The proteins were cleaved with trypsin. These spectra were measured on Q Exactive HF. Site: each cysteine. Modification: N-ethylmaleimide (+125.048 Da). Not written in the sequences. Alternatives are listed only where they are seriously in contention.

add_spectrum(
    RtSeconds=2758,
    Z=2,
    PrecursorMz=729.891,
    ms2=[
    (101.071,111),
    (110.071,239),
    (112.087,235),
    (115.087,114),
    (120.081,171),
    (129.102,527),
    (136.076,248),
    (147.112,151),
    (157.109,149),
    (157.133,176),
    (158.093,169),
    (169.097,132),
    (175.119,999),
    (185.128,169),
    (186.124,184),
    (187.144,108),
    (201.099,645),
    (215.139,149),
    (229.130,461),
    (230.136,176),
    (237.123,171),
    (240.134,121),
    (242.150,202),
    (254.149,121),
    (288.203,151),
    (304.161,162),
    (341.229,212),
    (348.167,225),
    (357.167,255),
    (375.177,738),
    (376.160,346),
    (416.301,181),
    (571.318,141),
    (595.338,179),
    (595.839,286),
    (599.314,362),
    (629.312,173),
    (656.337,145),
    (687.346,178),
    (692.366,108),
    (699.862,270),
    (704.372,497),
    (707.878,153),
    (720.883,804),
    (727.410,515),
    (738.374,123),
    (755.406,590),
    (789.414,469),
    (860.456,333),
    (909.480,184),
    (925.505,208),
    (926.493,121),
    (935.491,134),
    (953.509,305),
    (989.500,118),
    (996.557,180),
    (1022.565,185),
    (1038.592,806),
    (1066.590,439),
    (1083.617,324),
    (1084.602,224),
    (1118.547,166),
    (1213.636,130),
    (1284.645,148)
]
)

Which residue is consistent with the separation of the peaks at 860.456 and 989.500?
Gap: 129.044 | Match: glutamate (E) | Residue mass: 129.043

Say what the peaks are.
175.12 y1 +R; 704.37 y5; 860.46 y7 +GV; 989.50 y8 +E; 1118.55 y9 +E; 185.13 b2 +IA; 341.23 b3 +R; 599.31 b5 +EE; 656.34 b6 +G; 755.41 b7 +V; 953.51 b9 +PT; 1066.59 b10 +L; 1284.65 b11 +W(diox); 157.11 y1-H2O; 158.09 y1-NH3; 375.18 y2-H2O; 376.16 y2-NH3; 687.35 y5-NH3; 629.31 y10-NH3++; 738.37 b7-NH3; 935.49 b9-H2O; 157.13 a2; 571.32 a5; 727.41 a7; 925.51 a9; 1038.59 a10; 720.88 prec-H2O++; 254.15 int GVP; 112.09 imm R-NH3

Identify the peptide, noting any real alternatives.
IAREEGVPTLW(diox)R
Confidence: good, 90%